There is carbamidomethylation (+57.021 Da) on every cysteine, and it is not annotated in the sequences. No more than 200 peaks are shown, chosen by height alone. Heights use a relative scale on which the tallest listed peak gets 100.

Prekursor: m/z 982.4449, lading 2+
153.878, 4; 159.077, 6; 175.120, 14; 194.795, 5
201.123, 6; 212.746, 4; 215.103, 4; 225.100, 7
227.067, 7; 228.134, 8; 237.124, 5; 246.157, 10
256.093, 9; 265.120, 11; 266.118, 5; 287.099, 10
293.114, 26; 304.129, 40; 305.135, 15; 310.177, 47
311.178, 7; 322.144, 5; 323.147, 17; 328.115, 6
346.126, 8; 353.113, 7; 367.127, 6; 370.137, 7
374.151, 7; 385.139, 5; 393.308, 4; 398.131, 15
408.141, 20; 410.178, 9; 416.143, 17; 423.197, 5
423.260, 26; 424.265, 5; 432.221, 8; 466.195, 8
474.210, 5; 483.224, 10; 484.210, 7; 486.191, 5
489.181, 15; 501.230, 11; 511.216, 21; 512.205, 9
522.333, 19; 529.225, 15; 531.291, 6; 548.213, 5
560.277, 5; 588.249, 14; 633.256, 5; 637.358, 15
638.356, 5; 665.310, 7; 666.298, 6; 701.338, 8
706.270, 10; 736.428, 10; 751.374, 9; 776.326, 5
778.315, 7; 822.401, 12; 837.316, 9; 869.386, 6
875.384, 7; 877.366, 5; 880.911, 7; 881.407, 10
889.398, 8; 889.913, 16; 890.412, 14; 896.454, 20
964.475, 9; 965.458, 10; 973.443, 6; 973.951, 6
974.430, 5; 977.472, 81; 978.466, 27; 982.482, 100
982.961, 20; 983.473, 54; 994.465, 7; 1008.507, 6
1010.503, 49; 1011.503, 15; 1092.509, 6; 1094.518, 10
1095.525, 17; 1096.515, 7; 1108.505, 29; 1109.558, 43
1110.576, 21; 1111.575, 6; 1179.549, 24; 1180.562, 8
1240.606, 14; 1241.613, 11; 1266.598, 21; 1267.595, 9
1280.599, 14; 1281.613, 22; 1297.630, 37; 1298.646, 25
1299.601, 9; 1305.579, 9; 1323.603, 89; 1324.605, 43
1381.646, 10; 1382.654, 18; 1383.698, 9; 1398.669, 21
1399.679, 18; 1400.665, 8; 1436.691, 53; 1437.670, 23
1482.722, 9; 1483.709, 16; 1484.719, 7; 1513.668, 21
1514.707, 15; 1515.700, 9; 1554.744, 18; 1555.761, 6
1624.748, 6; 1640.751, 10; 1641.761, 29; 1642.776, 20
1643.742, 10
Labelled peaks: 310.18 (y2+ +YK), 423.26 (y3+ +I), 522.33 (y4+ +V), 637.36 (y5+ +D), 736.43 (y6+ +V), 896.45 (y7+ +C), 1010.50 (y8+ +N), 1109.56 (y9+ +V), 1240.61 (y10+ +M), 1297.63 (y11+ +G), 1398.67 (y12+ +T), 159.08 (b2+ +GT), 322.14 (b3+ +Y), 1280.60 (y11-NH3+), 1381.65 (y12-NH3+), 1624.75 (y14-H2O+), 304.13 (b3-H2O+), 706.27 (b7-H2O+), 837.32 (b8-H2O+), 973.44 (parent-H2O++), 328.12 (int. EDT-H2O), 346.13 (int. EDT), 374.15 (int. VNC), 408.14 (int. YED), 489.18 (int. NCVD), 305.14 (b3-H2O+ iso1), 311.18 (y2+ iso1), 424.27 (y3+ iso1), 638.36 (y5+ iso1), 973.95 (parent-H2O++ iso1), 1011.50 (y8+ iso1), 1241.61 (y10+ iso1), 1399.68 (y12+ iso1)
Top hit: GTYEDTGMVNCVDVIYK
Est. probability: 0.99
Elemental formula: C84H130N20O30S2 | Bonds covered: 13 of 16 | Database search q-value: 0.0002 | Precursor neutral mass: 1962.875 Da | Stretches of unproven order: G1-T2, E4-D5, Y16-K17

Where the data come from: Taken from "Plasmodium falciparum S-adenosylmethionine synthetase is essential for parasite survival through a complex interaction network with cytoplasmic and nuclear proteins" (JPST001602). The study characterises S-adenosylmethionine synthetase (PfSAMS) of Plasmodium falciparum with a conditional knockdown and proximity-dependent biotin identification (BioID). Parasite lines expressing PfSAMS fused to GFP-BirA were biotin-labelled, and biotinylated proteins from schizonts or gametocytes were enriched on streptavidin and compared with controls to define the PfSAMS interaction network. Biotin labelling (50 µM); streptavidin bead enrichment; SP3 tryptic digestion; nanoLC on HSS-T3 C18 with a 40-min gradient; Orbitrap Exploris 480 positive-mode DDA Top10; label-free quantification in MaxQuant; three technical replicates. The sample: organism: Plasmodium falciparum; strain: NF54; extract: streptavidin pull-down of biotinylated proteins; method: nanoLC-MS/MS Orbitrap Exploris 480 DDA positive mode. The protease here was trypsin. Precursors were fragmented using HCD.